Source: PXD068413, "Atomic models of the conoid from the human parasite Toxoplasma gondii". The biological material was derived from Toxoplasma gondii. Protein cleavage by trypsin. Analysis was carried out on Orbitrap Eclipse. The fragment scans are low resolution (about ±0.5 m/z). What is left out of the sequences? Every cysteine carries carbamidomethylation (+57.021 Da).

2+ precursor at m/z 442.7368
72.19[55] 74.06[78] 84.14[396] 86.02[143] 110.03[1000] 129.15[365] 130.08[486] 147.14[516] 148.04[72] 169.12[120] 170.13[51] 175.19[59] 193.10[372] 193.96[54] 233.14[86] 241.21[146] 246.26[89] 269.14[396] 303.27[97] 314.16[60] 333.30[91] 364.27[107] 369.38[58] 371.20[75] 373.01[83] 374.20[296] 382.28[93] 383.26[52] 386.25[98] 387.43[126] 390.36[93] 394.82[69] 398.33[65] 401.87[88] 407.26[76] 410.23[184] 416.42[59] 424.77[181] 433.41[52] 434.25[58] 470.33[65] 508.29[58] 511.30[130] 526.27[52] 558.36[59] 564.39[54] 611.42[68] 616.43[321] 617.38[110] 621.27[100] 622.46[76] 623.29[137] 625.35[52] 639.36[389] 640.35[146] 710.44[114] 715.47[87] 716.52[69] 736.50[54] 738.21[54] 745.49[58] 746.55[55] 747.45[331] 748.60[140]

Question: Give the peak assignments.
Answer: {"y1 +K": 147.14, "y2 +V": 246.26, "y3 +G": 303.27, "y6 +LEA": 616.43, "y7 +M": 747.45, "b2 +HM": 269.14, "b3 +L": 382.28, "b4 +E": 511.30, "b6 +AG": 639.36, "y1-H2O": 129.15, "y1-NH3": 130.08, "b3-H2O": 364.27, "b5-H2O": 564.39, "b6-H2O": 621.27, "a2": 241.21, "a7": 710.44, "y4 or y7 2+": 374.20, "Imm-V": 72.19, "Imm-L/I": 86.02, "y6 isotope": 617.38, "b6 isotope": 640.35, "y7 isotope": 748.60}

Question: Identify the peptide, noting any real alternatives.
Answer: HMLEAGVK (99%)

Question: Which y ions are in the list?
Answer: y1, y2, y3, y6 and y7.

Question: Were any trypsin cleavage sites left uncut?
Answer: No, none.